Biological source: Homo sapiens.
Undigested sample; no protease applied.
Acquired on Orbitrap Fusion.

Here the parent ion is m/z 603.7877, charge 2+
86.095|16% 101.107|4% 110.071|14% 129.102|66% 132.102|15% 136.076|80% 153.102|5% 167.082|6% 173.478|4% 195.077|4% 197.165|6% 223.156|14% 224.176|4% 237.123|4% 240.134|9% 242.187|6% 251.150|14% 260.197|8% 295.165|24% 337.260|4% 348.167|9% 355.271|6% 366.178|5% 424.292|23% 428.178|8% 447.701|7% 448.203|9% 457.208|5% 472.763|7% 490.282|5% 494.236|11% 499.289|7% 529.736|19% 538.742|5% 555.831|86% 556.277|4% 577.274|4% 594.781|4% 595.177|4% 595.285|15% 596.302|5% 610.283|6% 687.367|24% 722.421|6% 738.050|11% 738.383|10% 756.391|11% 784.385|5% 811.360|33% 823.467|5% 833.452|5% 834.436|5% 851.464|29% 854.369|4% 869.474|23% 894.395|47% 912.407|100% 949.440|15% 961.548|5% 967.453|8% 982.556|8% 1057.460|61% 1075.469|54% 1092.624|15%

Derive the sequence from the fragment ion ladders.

For the precursor at m/z 603.7877 in charge state 2+, the neutral mass is 1205.561 Da.

b ions, from the N-terminus, starting at a proton (1.007):
b2 251.150: +250.143 = a gap that could be H + L/I
b3 366.178: +115.028 = D
b4 494.236: +128.058 = Q
b5 595.285: +101.049 = T
b7 811.360: +216.075 = a gap that could be C + L/I, or D + T, or E + S
b8 912.407: +101.047 = T
b9 1075.469: +163.062 = Y
Taking water and the last b ion from MH+ leaves 113.09 = L/I

That gives [250.143]DQT[216.075]TYL; these steps do not settle the rest. L stands for leucine or isoleucine, which have the same mass.

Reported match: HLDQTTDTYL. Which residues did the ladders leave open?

- HL: calculated 250.143, observed 250.143
- TD: calculated 216.075, observed 216.075
Its calculated mass is 1205.556 Da, and the precursor gives 1205.561.

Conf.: very strong, 99%
Peak assignments: 132.102 (y1 +L), 295.165 (y2 +Y), 251.150 (b2 +HL), 366.178 (b3 +D), 494.236 (b4 +Q), 595.285 (b5 +T), 811.360 (b7 +TD), 912.407 (b8 +T), 1075.469 (b9 +Y), 348.167 (b3-H2O), 577.274 (b5-H2O), 894.395 (b8-H2O), 447.701 (b8-H2O(2+)), 1057.460 (b9-H2O), 223.156 (a2), 594.781 (precursor-H2O(2+)), 86.095 (imm. L/I), 110.071 (imm. H), 136.076 (imm. Y)